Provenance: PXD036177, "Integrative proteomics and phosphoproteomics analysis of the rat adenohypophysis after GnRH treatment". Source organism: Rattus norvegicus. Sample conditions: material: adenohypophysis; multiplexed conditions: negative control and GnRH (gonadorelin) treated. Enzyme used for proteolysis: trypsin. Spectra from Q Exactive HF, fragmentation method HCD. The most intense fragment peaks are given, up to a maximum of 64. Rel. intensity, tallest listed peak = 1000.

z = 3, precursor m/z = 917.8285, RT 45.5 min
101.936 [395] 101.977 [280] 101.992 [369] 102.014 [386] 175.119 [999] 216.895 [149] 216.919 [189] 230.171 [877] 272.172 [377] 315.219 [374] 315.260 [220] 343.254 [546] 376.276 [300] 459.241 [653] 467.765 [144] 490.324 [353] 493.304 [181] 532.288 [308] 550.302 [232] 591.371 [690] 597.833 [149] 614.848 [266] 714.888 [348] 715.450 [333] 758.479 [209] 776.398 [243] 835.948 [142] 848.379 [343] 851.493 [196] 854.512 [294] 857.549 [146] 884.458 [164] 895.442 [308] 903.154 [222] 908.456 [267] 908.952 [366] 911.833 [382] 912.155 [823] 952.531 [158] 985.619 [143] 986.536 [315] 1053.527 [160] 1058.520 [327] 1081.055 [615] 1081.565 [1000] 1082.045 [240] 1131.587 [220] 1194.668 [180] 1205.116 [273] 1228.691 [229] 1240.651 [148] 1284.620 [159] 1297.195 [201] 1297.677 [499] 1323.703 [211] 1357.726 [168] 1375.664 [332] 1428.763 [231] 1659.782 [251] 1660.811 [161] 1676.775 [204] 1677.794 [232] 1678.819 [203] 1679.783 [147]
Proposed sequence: [TMT6plex]-LFTPYTEIEAENEQVEK[TMT6plex]PR (99%)
PTMs: a TMT 6/10/11-plex tag on the N-terminus and a TMT 6/10/11-plex tag on K17
Chemical formula: C118[13C]8H197N27[15N]2O39
Calculated monoisotopic mass: 2750.4533 Da
Precursor mass error: +3.8 ppm
Bond coverage: 16 of 18
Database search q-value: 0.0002
Organism: Rattus norvegicus
Precursor neutral mass: 2750.464 Da
Peak identities:
101.936 [395](unassigned) 101.977 [280](unassigned) 101.992 [369](unassigned) 102.014 [386](unassigned) 175.119 [999](y1) 216.895 [149](unassigned) 216.919 [189](unassigned) 230.171 [877](whole tag) 272.172 [377](y2) 315.219 [374](y3^2+) 315.260 [220](a1) 343.254 [546](b1) 376.276 [300](unassigned) 459.241 [653](unassigned) 467.765 [144](unassigned) 490.324 [353](b2) 493.304 [181](y6^2+) 532.288 [308](unassigned) 550.302 [232](unassigned) 591.371 [690](b3) 597.833 [149](unassigned) 614.848 [266](y8^2+) 714.888 [348](y10^2+) 715.450 [333](unassigned) 758.479 [209](y4) 776.398 [243](unassigned) 835.948 [142](y12^2+) 848.379 [343](unassigned) 851.493 [196](b5) 854.512 [294](unassigned) 857.549 [146](y5) 884.458 [164](unassigned) 895.442 [308](unassigned) 903.154 [222](unassigned) 908.456 [267](unassigned) 908.952 [366](unassigned) 911.833 [382](precursor-H2O^3+) 912.155 [823](precursor-NH3^3+) 952.531 [158](b6) 985.619 [143](unassigned) 986.536 [315](unassigned) 1053.527 [160](unassigned) 1058.520 [327](unassigned) 1081.055 [615](y16^2+) 1081.565 [1000](b7) 1082.045 [240](unassigned) 1131.587 [220](y17^2+) 1194.668 [180](b8) 1205.116 [273](y18^2+) 1228.691 [229](y8) 1240.651 [148](b17^2+) 1284.620 [159](unassigned) 1297.195 [201](unassigned) 1297.677 [499](unassigned) 1323.703 [211](b9) 1357.726 [168](y9) 1375.664 [332](unassigned) 1428.763 [231](y10) 1659.782 [251](unassigned) 1660.811 [161](unassigned) 1676.775 [204](unassigned) 1677.794 [232](unassigned) 1678.819 [203](unassigned) 1679.783 [147](unassigned)